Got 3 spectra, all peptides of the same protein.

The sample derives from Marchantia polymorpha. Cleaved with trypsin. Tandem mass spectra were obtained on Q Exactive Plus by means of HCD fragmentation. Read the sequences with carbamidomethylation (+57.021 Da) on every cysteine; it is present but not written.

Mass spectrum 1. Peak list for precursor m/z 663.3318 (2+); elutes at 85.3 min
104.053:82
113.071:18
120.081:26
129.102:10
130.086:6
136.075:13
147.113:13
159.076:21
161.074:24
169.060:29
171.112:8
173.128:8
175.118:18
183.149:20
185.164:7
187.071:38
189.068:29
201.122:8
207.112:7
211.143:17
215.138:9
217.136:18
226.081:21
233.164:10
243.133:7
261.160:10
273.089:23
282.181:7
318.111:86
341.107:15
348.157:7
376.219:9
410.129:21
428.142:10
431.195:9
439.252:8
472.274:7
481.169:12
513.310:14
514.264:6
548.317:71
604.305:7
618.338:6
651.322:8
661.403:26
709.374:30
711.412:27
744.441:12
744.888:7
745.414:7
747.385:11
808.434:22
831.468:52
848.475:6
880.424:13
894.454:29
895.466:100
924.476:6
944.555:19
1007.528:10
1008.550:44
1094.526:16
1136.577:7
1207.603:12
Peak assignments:
ion	m/z
y1	175.118
y4	548.317
y5	661.403
y6	808.434
y7	895.466
y8	1008.550
b2	187.071
b3	318.111
b4	431.195
y6-CH4SO	744.441
y7-CH4SO	831.468
y8-CH4SO	944.555
b2-H2O	169.060
a2	159.076
int(LS-CO)	173.128
int(LP-CO)	183.149
int(LS)	201.122
int(LP)	211.143
int(LSM[Oxidation])	348.157
immonium M	104.053
immonium Y	136.075
Top hit: DAMLSM[Oxidation]LPYLR
Match probability: 99%

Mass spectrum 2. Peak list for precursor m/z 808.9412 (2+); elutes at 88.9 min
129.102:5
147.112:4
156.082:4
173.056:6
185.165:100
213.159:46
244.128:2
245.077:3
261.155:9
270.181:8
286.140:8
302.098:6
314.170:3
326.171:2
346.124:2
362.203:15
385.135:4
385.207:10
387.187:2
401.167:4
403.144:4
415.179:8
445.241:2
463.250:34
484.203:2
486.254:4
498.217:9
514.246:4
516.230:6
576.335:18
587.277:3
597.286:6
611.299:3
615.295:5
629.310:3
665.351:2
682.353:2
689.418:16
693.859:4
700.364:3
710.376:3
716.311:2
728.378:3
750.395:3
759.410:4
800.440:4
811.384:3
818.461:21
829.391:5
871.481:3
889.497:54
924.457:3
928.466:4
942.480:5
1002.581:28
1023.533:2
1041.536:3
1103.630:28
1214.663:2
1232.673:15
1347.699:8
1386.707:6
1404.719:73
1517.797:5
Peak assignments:
ion	m/z
y1	147.112
y2	261.155
y3	362.203
y4	463.250
y5	576.335
y6	689.418
y7	818.461
y8	889.497
y9	1002.581
y10	1103.630
y11	1232.673
y12	1347.699
y13	1404.719
y14	1517.797
y14++	759.410
b2	213.159
b3	270.181
b4	385.207
b5	514.246
b6	615.295
b7	728.378
b9	928.466
b10	1041.536
y1-H2O	129.102
y2-NH3	244.128
y4-H2O	445.241
y8-H2O	871.481
y11-H2O	1214.663
y12-H2O++	665.351
y13-H2O	1386.707
y13-H2O++	693.859
y14-H2O++	750.395
b6-H2O	597.286
b7-H2O	710.376
b10-H2O	1023.533
a2	185.165
a5	486.254
int(GD)	173.056
int(DE)	245.077
int(LGD)	286.140
int(GDE)	302.098
int(LAE)	314.170
int(DET)	346.124
int(GDET)	403.144
int(LGDE)	415.179
Top hit: VLGDETLAELLTTNK
Match probability: 99%

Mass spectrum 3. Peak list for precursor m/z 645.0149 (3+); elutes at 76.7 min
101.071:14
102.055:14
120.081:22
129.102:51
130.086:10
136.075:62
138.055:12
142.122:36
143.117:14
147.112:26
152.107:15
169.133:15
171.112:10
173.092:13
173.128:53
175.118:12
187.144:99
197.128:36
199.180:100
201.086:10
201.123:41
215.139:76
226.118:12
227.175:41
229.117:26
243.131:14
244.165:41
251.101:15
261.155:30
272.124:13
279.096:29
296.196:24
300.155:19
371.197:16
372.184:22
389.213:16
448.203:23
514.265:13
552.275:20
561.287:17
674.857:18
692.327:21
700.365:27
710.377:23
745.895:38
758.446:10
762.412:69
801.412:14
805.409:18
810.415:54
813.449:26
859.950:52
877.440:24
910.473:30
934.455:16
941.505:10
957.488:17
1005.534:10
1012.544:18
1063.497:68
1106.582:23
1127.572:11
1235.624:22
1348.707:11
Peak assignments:
ion	m/z
y1	147.112
y2	261.155
y3	389.213
y4	552.275
y6	762.412
y7	877.440
y8	1005.534
y9	1106.582
y10	1235.624
y11	1348.707
y11++	674.857
y12++	710.377
y13++	745.895
y14++	810.415
y15++	859.950
y16++	910.473
b2	215.139
y1-H2O	129.102
y1-NH3	130.086
y3-NH3	372.184
y14-H2O++	801.412
b2-H2O	197.128
b3-H2O	296.196
a2	187.144
int(EA-CO)	173.092
int(TV-CO)	173.128
int(EA)	201.086
int(TV)	201.123
int(VE)	229.117
int(LE)	243.131
int(EAA)	272.124
int(VEA)	300.155
immonium Q	101.071
immonium E	102.055
immonium Y	136.075
Top hit: LTVEAALETKDPLYQNK
Match probability: 99%
Probably co-isolated: YDAQISVFGYK, 2+, precursor 645.82. Ions: b2 279.096, y4 514.265, y6 700.365, y7 813.449, y8 941.505, y9 1012.544, y10 1127.572

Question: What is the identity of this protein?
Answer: Rubisco LSMT substrate-binding domain-containing protein (AXG93_4876s1110, A0A176WC59).

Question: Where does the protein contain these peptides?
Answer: VLGDETLAELLTTNK (169-183), LTVEAALETKDPLYQNK (382-398), DAMLSMLPYLR (422-432).

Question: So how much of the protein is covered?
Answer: Coverage 8% (43/545 residues).